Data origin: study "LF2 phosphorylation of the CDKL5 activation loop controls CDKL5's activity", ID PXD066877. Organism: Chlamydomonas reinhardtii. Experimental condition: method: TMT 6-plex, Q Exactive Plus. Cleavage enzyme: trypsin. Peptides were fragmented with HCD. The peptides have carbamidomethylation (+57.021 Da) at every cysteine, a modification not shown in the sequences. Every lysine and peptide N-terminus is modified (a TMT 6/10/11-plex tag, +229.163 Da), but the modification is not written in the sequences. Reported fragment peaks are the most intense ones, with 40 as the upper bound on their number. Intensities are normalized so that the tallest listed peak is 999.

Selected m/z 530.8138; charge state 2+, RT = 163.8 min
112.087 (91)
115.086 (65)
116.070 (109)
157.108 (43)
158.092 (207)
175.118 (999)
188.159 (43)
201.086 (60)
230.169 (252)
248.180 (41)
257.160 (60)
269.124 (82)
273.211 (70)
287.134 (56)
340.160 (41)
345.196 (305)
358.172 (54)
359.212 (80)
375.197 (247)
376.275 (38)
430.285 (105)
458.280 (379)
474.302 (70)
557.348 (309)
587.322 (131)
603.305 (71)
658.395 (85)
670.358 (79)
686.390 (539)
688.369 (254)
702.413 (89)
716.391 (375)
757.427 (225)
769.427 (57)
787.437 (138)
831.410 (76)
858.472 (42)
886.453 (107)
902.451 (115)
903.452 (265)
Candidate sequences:
1. EVETVVR (99%)
Modifications: only the fixed ones | Calculated mass: 1059.6127 Da | Precursor mass error: +0.3 ppm | Explained intensity: 47% | Backbone bonds with an ion: 6 of 6 | Precursor neutral mass: 1059.613 Da | Residues whose order the peaks leave open: none
Annotated peaks: 175.118 (y1); 474.302 (y4); 702.413 (y6); 359.212 (b1); 458.280 (b2); 587.322 (b3); 688.369 (b4); 787.437 (b5); 157.108 (y1-18); 158.092 (y1-17); 257.160 (y2-17); 670.358 (b4-18); 769.427 (b5-18); 430.285 (a2); 112.087 (R-17 immonium); 230.169 (whole tag)
Likely co-fragmented peptide: DLVEAER, 2+, precursor 530.80. Ions: 375.197 (y3); 557.348 (b3); 603.305 (y5); 686.390 (b4); 716.391 (y6); 757.427 (b5)